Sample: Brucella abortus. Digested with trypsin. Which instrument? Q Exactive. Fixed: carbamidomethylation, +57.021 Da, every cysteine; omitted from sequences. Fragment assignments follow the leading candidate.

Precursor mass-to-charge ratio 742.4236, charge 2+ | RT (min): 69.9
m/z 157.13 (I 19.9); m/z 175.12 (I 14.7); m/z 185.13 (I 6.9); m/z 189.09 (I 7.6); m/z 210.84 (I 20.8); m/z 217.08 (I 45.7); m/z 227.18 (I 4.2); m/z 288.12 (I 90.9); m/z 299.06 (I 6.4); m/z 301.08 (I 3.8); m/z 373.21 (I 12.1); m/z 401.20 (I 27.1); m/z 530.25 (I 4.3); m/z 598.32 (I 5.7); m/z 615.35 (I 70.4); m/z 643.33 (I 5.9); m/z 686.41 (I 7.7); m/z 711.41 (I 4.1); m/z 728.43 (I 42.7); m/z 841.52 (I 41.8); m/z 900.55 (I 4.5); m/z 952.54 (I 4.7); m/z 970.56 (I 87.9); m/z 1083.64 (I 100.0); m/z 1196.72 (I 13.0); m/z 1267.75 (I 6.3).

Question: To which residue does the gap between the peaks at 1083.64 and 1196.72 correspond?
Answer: Gap: 113.08 | Match: leucine or isoleucine (L/I) | Residue mass: 113.08

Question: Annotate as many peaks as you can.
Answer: y1 at 175.12 | y5 at 615.35 | y6 at 728.43 | y7 at 841.52 | y8 at 970.56 | y9 at 1083.64 | y10 at 1196.72 | y11 at 1267.75 | b2 at 217.08 | b3 at 288.12 | b4 at 401.20 | b6 at 643.33 | y5-NH3 at 598.32 | y6-NH3 at 711.41 | y8-H2O at 952.54 | a2 at 189.09 | a4 at 373.21 | internal AI-CO at 157.13 | internal AI at 185.13 | internal II at 227.18

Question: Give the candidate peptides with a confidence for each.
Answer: {"SEAIIELLPLTER": 0.99}

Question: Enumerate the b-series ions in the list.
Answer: b2, b3, b4 and b6.

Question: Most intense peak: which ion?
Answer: It is y9 at m/z 1083.64: the last 9 residues (IELLPLTER), charge 1+.